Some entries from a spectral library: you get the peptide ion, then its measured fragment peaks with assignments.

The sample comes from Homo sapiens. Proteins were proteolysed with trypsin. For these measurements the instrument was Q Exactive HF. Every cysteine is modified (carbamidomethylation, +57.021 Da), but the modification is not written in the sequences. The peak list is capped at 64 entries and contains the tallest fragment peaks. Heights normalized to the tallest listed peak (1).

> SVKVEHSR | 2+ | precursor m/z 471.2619
  101.584   0.02
  103.067   0.02
  114.091   0.04
  129.102   1.00
  130.086   0.02
  134.618   0.03
  136.076   0.09
  159.113   0.51 [a2]
  159.127   0.04
  160.489   0.02
  161.003   0.02
  175.119   0.08 [y1]
  183.148   0.03
  187.108   0.04 [b2]
  209.386   0.03
  221.005   0.04
  221.599   0.02
  228.170   0.03 [int VK]
  240.135   0.02
  262.151   0.03 [y2]
  296.917   0.02
  300.990   0.15
  305.981   0.03
  366.176   0.02 [int VEH]
  369.698   0.10 [y6-17^2]
  376.966   0.05
  378.211   0.28 [y6^2]
  399.211   0.16 [y3]
  414.270   0.03 [b4]
  433.225   0.03
  519.299   0.02
  528.251   0.36 [y4]
  610.294   0.03 [y5-17]
  613.362   0.03
  627.321   0.50 [y5]
  628.315   0.09
  690.359   0.03
  738.392   0.02 [y6-17]
  755.414   0.35 [y6]
How sure: 99%

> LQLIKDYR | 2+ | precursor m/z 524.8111
  102.055   0.04
  103.074   0.03
  110.071   0.04
  120.081   0.55
  129.103   0.40
  131.081   0.05
  131.118   0.27
  136.075   0.26 [imm. Y]
  147.113   0.04
  160.892   0.03
  171.861   0.03
  175.119   0.33 [y1]
  192.525   0.03
  194.604   0.03
  199.180   0.03
  201.124   0.03
  207.114   0.06
  208.096   0.04
  217.096   0.03
  225.123   0.07 [b2-17]
  235.105   0.03
  242.150   0.45 [b2]
  246.180   0.04
  251.120   0.07
  279.115   0.15
  304.163   0.04
  305.976   0.10
  338.182   1.00 [y2]
  339.181   0.05 [y5-17^2]
  355.233   0.14 [b3]
  359.208   0.05
  417.246   0.04
  441.318   0.03
  453.212   0.04 [y3]
  459.265   0.06 [y7-18^2]
  459.756   0.14 [y7-17^2]
  581.307   0.18 [y4]
  693.345   0.04
  694.390   0.25 [y5]
  736.392   0.03
  740.383   0.05
  757.383   0.04
  758.394   0.04
  761.390   0.03
  779.386   0.07
  807.470   0.47 [y6]
How sure: 99%

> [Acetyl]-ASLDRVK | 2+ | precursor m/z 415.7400
  110.072   0.28
  112.087   0.05 [imm. R-17]
  114.055   0.33 [b1]
  115.087   0.04
  116.071   0.19
  120.081   0.04
  129.102   0.90 [y1-18]
  130.086   0.29 [y1-17]
  147.113   0.29 [y1]
  158.092   0.13
  173.092   0.03 [a2]
  173.128   0.72 [int SL-28]
  175.119   0.37
  185.130   0.04
  187.144   0.10
  197.129   0.05
  201.087   0.14 [b2]
  201.124   0.11 [int SL]
  213.124   0.20
  241.118   0.04
  242.187   0.03
  246.182   0.05 [y2]
  251.151   0.04
  255.111   0.04
  268.166   0.15
  272.135   0.03 [int DR]
  274.187   0.06
  296.160   0.04 [b3-18]
  305.975   0.06
  313.188   0.04
  315.700   0.21 [y5^2]
  316.151   0.05 [int SLD]
  350.213   0.06 [y6-18^2]
  358.726   0.04
  359.216   0.51 [y6^2]
  389.215   0.15
  402.285   0.36 [y3]
  406.735   0.17 [parent-18^2]
  430.269   0.05
  435.746   0.03
  459.310   0.05
  472.251   0.15 [int SLDR]
  474.269   0.03
  475.269   0.04
  499.298   0.16 [y4-18]
  500.282   0.16 [y4-17]
  502.301   0.11
  517.309   1.00 [y4]
  570.348   0.03
  571.321   0.12
  585.299   0.16 [b5]
  587.353   0.14
  588.357   0.26
  589.333   0.16
  612.391   0.05 [y5-18]
  613.364   0.04 [y5-17]
  627.349   0.03
  630.395   0.48 [y5]
  684.372   0.04 [b6]
  692.378   0.06
  699.414   0.16 [y6-18]
  700.406   0.05 [y6-17]
  716.449   0.03
  717.425   0.90 [y6]
How sure: 99%